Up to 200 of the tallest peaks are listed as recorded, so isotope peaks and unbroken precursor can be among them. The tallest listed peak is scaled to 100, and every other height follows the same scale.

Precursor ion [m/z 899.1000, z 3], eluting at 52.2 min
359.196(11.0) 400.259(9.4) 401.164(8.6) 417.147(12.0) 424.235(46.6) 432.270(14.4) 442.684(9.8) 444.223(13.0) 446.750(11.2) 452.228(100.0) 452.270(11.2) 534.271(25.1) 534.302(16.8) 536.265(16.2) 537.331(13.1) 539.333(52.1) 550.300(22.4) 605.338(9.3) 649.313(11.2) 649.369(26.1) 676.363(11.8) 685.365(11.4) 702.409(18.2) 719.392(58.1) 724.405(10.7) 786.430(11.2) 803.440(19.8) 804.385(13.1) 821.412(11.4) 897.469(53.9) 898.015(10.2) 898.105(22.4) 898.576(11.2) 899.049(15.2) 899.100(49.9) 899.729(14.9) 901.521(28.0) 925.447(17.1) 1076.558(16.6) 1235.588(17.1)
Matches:
* AVSGHPGLPMGC(+57.02)APMGHILYDEVMR (prob. 60%)
Fragment assignments: b5 at 452.228 | b8 at 719.392 | precursor+++ at 899.100 | a5 at 424.235 | y4 at 534.271 | y7 at 925.447 | b13 at 1235.588 | internal PMGHI at 536.265 | y5 at 649.313

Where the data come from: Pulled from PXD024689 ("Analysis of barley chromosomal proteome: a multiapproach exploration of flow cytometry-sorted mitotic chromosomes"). Organism(s): Hordeum vulgare. The sample: strain: Morex. Proteolysis was carried out with trypsin. Run on maXis.